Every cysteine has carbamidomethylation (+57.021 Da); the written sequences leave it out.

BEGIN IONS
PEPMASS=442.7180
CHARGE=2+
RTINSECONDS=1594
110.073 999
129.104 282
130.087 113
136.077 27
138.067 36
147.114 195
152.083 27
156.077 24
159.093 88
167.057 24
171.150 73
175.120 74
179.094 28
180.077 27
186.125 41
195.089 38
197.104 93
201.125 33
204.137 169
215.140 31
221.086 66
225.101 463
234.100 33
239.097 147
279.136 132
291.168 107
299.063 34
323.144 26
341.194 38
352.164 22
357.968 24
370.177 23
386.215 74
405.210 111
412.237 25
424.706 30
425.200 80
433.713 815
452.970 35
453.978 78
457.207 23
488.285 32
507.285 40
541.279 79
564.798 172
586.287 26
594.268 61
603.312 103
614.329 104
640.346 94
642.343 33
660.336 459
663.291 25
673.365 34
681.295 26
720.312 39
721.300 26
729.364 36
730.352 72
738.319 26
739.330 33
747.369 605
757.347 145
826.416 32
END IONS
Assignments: 110.073 -> immonium H | 129.104 -> y1-H2O | 130.087 -> y1-NH3 | 147.114 -> y1 | 186.125 -> y2-H2O | 197.104 -> a2 | 204.137 -> y2 | 225.101 -> b2 | 291.168 -> y3 | 370.177 -> internal-GPTN | 405.210 -> y4 | 433.713 -> prec-H2O++ | 457.207 -> internal-PTNSG | 586.287 -> y6-NH3 | 594.268 -> b6 | 603.312 -> y6 | 660.336 -> y7 | 663.291 -> b7-H2O | 681.295 -> b7 | 720.312 -> b8-H2O | 721.300 -> b8-NH3 | 729.364 -> y8-H2O | 730.352 -> y8-NH3 | 738.319 -> b8 | 747.369 -> y8
Candidate peptides:
1. HSGPTNSGK [high]
Formula: C35H57N13O14
Calculated mass: 883.4148 Da
Precursor mass error: +7.5 ppm
Explained intensity: 69%
Bond coverage: 7 of 8
Protein match: ATP-dependent RNA helicase SUPV3L1, mitochondrial (SUPV3L1, Q8IYB8)
Measured neutral mass: 883.421 Da
Order taken from the database: P4-T5

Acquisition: Sample from Homo sapiens. Fragmentation was done with HCD.